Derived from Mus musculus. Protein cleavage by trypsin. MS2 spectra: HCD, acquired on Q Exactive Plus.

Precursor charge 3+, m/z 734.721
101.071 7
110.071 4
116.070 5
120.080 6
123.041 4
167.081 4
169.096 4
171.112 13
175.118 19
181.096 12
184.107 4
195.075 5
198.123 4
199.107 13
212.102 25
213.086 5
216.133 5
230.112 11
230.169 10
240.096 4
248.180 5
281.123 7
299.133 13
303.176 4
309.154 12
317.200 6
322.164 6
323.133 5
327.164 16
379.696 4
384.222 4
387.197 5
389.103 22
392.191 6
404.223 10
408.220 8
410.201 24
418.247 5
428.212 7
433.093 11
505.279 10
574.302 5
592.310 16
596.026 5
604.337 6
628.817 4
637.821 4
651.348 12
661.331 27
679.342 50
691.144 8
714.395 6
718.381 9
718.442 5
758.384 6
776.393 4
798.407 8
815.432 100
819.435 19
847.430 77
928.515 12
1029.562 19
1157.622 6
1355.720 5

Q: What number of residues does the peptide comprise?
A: A total of 19 residues.

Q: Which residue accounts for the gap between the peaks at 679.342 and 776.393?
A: The residue mass of proline (P) is 97.053, which matches the gap of 97.051.

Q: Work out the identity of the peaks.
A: 175.118 [y1] | 303.176 [y2] | 404.223 [y3] | 604.337 [y5] | 718.381 [y6] | 815.432 [y7] | 408.220 [y7 2+] | 928.515 [y8] | 1029.562 [y9] | 1157.622 [y10] | 1355.720 [y12] | 317.200 [b1] | 418.247 [b2] | 505.279 [b3] | 592.310 [b4] | 679.342 [b5] | 776.393 [b6] | 847.430 [b7] | 387.197 [y3-NH3] | 798.407 [y7-NH3] | 574.302 [b4-H2O] | 661.331 [b5-H2O] | 758.384 [b6-H2O] | 651.348 [a5] | 819.435 [a7] | 169.096 [int PA] | 171.112 [int PT-CO] | 181.096 [int PT-H2O] | 184.107 [int PN-CO] | 199.107 [int PT] | 212.102 [int PN] | 230.112 [int TQ] | 281.123 [int PNS-H2O] | 299.133 [int PNS] | 309.154 [int PTQ-H2O] | 327.164 [int PTQ] | 428.212 [int PTQT] | 101.071 [Imm-Q] | 230.169 [intact tag]

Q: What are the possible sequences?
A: [+229.1629]-STSSSPAPTQTLPNSITQR
Reliability: very strong, 99%

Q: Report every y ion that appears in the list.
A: y1, y2, y3, y5, y6, y7, y8, y9, y10 and y12.

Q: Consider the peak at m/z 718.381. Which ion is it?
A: Peak m/z 718.381 -> y6: the last 6 residues (NSITQR), charge 1+.

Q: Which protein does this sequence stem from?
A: Treacle protein (Tcof1, O08784), residues 1124 to 1142.

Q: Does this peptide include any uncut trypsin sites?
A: Count: 0.